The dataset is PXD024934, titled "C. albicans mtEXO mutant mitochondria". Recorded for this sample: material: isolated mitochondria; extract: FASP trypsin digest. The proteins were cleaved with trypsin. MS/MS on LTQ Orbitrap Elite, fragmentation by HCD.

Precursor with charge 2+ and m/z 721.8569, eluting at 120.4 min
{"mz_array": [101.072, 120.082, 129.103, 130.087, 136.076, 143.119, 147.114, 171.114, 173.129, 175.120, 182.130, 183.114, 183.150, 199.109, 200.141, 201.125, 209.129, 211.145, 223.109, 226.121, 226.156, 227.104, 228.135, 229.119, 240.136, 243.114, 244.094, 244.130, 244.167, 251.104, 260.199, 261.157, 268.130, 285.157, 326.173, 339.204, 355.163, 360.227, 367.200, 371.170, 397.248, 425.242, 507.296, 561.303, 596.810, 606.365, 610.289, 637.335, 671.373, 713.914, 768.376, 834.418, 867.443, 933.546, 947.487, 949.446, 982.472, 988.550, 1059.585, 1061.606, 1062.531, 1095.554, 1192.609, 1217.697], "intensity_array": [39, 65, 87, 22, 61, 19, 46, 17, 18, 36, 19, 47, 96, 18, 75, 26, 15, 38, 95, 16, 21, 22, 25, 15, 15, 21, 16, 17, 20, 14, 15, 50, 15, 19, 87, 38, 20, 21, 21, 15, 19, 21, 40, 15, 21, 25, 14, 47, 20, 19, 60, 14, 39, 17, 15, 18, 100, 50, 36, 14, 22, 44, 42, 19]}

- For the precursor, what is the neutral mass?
  1441.699 Da, i.e. (m/z − 1.00728) × 2.

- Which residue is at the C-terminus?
  The residue is arginine (R).

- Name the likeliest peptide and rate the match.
  SYPLDVMGEIYR
Confidence: 99%

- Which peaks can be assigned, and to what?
  * 136.076 = immonium Y
* 175.120 = y1+
* 223.109 = a2+
* 251.104 = b2+
* 326.173 = int. PLD
* 425.242 = int. PLDV
* 596.810 = y10++
* 637.335 = y5+
* 768.376 = y6+
* 867.443 = y7+
* 982.472 = y8+
* 1095.554 = y9+
* 1192.609 = y10+

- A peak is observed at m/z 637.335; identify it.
  m/z 637.335 is labelled y5+, which refers to the last 5 residues (GEIYR), charge 1+.

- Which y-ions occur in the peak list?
  y1, y5, y6, y7, y8, y9 and y10.

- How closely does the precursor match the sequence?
  Against the calculated m/z of 721.8529, the error is +5.6 ppm.

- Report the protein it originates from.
  Carbon catabolite-derepressing protein kinase (SNF1, P52497), residues 496 to 507; number of other genes with the same peptide: 1.